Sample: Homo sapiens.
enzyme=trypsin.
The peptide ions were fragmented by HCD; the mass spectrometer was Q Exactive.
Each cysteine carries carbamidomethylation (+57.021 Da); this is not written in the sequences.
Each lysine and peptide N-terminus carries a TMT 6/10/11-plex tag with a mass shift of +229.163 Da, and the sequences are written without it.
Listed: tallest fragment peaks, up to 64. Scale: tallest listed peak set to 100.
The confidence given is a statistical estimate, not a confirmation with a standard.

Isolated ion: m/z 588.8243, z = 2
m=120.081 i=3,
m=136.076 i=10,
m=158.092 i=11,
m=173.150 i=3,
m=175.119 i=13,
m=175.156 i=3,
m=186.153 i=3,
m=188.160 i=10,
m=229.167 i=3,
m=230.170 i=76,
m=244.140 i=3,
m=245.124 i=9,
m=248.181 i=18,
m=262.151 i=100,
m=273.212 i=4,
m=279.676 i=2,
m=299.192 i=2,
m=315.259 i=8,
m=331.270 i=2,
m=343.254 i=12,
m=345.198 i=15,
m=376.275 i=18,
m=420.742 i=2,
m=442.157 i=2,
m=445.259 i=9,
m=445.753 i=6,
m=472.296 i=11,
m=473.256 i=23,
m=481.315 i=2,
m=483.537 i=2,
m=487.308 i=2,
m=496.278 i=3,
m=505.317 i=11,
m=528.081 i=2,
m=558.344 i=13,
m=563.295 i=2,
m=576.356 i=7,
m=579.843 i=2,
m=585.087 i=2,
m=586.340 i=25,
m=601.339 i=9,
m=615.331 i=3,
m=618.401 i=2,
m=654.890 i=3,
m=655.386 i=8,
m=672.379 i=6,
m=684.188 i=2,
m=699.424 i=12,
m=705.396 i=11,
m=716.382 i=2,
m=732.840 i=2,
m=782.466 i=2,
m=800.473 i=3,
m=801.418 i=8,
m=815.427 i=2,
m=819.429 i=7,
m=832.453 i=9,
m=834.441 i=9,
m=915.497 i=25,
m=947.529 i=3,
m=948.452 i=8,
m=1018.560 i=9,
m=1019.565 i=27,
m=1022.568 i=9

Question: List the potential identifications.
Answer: DQILTDSR
Probability: 0.99

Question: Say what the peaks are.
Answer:
ion	m/z
y1-NH3	158.09
y1	175.12
cleaved tag	230.17
y2-H2O	244.14
y2-NH3	245.12
y2	262.15
b1	345.20
a2	445.26
b2	473.26
a3	558.34
b3	586.34
b4	699.42
b5-H2O	782.47
b5	800.47
y7-NH3	815.43
y7	832.45
b6	915.50

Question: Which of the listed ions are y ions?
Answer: y1, y2 and y7.

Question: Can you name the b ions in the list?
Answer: b1, b2, b3, b4, b5 and b6.

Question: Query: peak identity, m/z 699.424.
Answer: m/z 699.424 is b4: the first 4 residues (DQIL), charge 1+.